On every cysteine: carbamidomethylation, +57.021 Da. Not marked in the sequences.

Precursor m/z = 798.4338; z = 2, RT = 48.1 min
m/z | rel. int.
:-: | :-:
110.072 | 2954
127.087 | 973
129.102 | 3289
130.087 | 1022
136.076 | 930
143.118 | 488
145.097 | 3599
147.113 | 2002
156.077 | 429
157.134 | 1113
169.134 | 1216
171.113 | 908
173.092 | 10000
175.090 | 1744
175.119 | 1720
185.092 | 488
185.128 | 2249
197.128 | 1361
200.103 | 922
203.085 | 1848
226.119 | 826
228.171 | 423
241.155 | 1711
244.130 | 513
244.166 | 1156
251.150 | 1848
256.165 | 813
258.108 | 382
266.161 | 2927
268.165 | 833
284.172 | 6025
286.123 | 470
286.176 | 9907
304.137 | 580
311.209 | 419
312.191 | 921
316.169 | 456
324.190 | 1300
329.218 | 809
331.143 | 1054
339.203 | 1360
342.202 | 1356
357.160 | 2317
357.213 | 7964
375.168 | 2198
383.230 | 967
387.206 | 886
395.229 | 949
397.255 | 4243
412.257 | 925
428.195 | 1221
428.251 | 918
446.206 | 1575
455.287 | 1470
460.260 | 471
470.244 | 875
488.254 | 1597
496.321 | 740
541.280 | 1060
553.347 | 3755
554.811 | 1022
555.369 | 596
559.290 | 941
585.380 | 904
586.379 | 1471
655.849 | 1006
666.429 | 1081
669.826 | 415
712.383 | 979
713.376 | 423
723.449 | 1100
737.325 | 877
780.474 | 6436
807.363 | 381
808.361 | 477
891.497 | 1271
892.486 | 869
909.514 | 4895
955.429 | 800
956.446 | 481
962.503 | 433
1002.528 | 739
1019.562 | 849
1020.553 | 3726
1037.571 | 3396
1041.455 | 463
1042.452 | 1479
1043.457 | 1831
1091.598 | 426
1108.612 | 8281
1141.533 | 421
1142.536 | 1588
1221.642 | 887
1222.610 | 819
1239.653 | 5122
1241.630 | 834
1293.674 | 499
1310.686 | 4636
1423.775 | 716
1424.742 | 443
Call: TAIAMAQEGGIGVIHK
Match confidence: 99%
PTMs: none | Formula: C69H118N20O21S | Calculated mass: 1594.8501 Da | Backbone bonds with an ion: 14 of 15 | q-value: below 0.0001 | Measured neutral mass: 1594.853 Da | Order not fixed by the main ion series: T1-A2
Fragment matches: y1 = 147.11 | y2 = 284.17 | y3 = 397.26 | y4 = 496.32 | y5 = 553.35 | y6 = 666.43 | y7 = 723.45 | y8 = 780.47 | y9 = 909.51 | y10 = 1037.57 | y11 = 1108.61 | y11²⁺ = 554.81 | y12 = 1239.65 | y13 = 1310.69 | y13²⁺ = 655.85 | y14 = 1423.78 | y14²⁺ = 712.38 | b2 = 173.09 | b3 = 286.18 | b4 = 357.21 | b5 = 488.25 | b6 = 559.29 | y1-H2O = 129.10 | y1-NH3 = 130.09 | y2-H2O = 266.16 | y9-H2O = 891.50 | y9-NH3 = 892.49 | y10-H2O = 1019.56 | y10-NH3 = 1020.55 | y12-H2O = 1221.64 | y13-NH3 = 1293.67 | b3-H2O = 268.17 | b4-H2O = 339.20 | b5-H2O = 470.24 | b6-H2O = 541.28 | a2 = 145.10 | a4 = 329.22 | a5 = 460.26 | internal-GI-CO = 143.12 | internal-AI-CO = 157.13 | internal-GI = 171.11 | internal-AM-CO = 175.09 | internal-AI = 185.13 | internal-AQ = 200.10 | internal-AM = 203.09 | internal-IH = 251.15 | internal-AIA = 256.17 | internal-QE = 258.11 | internal-IAM = 316.17 | internal-MAQ = 331.14 | internal-AIAM = 387.21 | imm H = 110.07

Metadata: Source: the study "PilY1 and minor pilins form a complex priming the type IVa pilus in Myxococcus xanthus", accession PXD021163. The origin of the sample is Myxococcus xanthus DK 1622. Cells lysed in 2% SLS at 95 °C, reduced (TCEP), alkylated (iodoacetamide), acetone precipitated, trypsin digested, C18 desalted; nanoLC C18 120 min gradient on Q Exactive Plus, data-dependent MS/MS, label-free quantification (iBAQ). Sample conditions: strain: DK1622 derivative. The protein sample was treated with trypsin for digestion.